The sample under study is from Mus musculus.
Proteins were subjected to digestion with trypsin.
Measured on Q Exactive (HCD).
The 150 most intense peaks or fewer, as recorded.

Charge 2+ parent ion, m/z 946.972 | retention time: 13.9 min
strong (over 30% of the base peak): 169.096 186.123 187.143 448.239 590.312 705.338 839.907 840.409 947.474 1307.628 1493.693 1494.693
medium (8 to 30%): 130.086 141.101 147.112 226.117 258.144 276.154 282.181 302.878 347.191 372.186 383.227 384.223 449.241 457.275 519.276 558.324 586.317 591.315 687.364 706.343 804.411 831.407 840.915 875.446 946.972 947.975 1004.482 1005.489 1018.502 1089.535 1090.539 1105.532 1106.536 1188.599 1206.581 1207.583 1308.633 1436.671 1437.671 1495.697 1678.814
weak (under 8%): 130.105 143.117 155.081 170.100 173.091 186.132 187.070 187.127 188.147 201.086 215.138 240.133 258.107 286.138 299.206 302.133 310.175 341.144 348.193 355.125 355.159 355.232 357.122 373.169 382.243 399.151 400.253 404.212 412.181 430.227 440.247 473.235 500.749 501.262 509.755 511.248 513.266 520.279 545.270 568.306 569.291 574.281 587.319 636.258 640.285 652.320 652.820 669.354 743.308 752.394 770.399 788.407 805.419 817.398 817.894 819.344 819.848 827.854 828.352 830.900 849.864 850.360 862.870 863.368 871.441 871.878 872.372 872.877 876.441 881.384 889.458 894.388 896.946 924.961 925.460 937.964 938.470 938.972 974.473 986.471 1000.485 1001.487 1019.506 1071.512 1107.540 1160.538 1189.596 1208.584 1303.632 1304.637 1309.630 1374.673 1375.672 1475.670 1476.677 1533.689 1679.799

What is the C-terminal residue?
It is lysine (K).

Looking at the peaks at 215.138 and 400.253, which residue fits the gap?
Subtraction gives 185.115, which matches the residue mass of lysine (K) with carbamidomethylation (185.116).

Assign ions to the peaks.
147.112 → y1+
276.154 → y2+
347.191 → y3+
448.239 → y4+
519.276 → y5+
590.312 → y6+
705.338 → y7+
804.411 → y8+
875.446 → y9+
1004.482 → y10+
1105.532 → y11+
1206.581 → y12+
1307.628 → y13+
1436.671 → y14+
1493.693 → y15+
1678.814 → y16+
839.907 → y16++
215.138 → b2+
400.253 → b3+
457.275 → b4+
586.317 → b5+
687.364 → b6+
788.407 → b7+
889.458 → b8+
1018.502 → b9+
509.755 → b9++
1089.535 → b10+
545.270 → b10++
1188.599 → b11+
1303.632 → b12+
652.320 → b12++
1374.673 → b13+
130.086 → y1-NH3+
258.144 → y2-H2O+
430.227 → y4-H2O+
501.262 → y5-H2O+
986.471 → y10-H2O+
1475.670 → y15-H2O+
830.900 → y16-H2O++
382.243 → b3-H2O+
383.227 → b3-NH3+
440.247 → b4-NH3+
568.306 → b5-H2O+
569.291 → b5-NH3+
669.354 → b6-H2O+
770.399 → b7-H2O+
871.441 → b8-H2O+
1000.485 → b9-H2O+
500.749 → b9-H2O++
187.143 → a2+
558.324 → a5+
937.964 → precursor-H2O++
946.972 → precursor++
155.081 → int. AT-H2O
173.091 → int. AT
187.070 → int. GE
201.086 → int. EA
258.107 → int. DAA
286.138 → int. AVD
299.206 → int. LK(+57.02)
302.133 → int. TEA
372.186 → int. K(+57.02)GE
373.169 → int. ATAE
473.235 → int. K(+57.02)GET
188.147 → a2+ M+1
348.193 → y3+ M+1
449.241 → y4+ M+1
520.279 → y5+ M+1
587.319 → b5+ M+1
591.315 → y6+ M+1
652.820 → b12++ M+1
706.343 → y7+ M+1
805.419 → y8+ M+1
831.407 → y16-H2O++ M+1
840.409 → y16++ M+1
840.915 → y16++ M+2
938.470 → precursor-H2O++ M+1
938.972 → precursor-H2O++ M+2
947.474 → precursor++ M+1
947.975 → precursor++ M+2
1001.487 → b9-H2O+ M+1
1005.489 → y10+ M+1
1019.506 → b9+ M+1
1090.539 → b10+ M+1
1106.536 → y11+ M+1
1107.540 → y11+ M+2
1189.596 → b11+ M+1
1207.583 → y12+ M+1
1208.584 → y12+ M+2
1304.637 → b12+ M+1
1308.633 → y13+ M+1
1309.630 → y13+ M+2
1375.672 → b13+ M+1
1437.671 → y14+ M+1
1476.677 → y15-H2O+ M+1
1494.693 → y15+ M+1
1495.697 → y15+ M+2

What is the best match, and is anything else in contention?
#1 TLK(+57.02)GETTTEAVDAATAEK | 90%